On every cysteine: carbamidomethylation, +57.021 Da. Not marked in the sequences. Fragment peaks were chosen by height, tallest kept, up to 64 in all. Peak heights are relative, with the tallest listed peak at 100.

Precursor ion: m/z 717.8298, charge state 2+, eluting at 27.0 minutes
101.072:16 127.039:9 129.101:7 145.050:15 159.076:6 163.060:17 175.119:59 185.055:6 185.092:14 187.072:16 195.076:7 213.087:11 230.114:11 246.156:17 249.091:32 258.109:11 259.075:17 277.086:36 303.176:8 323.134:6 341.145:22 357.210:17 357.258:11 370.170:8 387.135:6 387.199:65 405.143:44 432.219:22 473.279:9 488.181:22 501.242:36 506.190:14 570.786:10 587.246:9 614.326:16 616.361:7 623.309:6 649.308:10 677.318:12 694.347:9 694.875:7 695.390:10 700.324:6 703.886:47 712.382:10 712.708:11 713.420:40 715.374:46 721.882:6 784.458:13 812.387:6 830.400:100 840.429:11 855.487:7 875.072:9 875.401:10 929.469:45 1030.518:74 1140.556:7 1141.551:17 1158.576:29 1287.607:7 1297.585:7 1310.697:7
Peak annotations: 175.119 -> y1, 387.199 -> y3, 501.242 -> y4, 614.326 -> y5, 715.374 -> y6, 830.400 -> y7, 929.469 -> y8, 1030.518 -> y9, 1158.576 -> y10, 1287.607 -> y11, 277.086 -> b2, 405.143 -> b3, 506.190 -> b4, 370.170 -> y3-NH3, 812.387 -> y7-H2O, 1140.556 -> y10-H2O, 1141.551 -> y10-NH3, 570.786 -> y10-H2O^2, 213.087 -> b2-CH4SO, 259.075 -> b2-H2O, 341.145 -> b3-CH4SO, 387.135 -> b3-H2O, 488.181 -> b4-H2O, 587.246 -> b5-H2O, 249.091 -> a2, 230.114 -> int. QT, 258.109 -> int. EQ, 101.072 -> immonium Q
ID: M(+15.99)EQTVDTLNPDR
Conf.: very strong
Mods: oxidation on M1
Molecular formula: C57H95N17O24S
Theoretical neutral mass: 1433.6457 Da
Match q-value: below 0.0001
Source protein: Polyribonucleotide nucleotidyltransferase (pnp, Q0RDT1)
Protein positions: 385-396
Taxon: Frankia alni
Observed mass: 1433.645 Da

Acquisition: organism=Frankia alni ACN14a. Recorded for this sample: strain: ACN14a. Proteins were proteolysed with trypsin. MS/MS acquired on Q Exactive.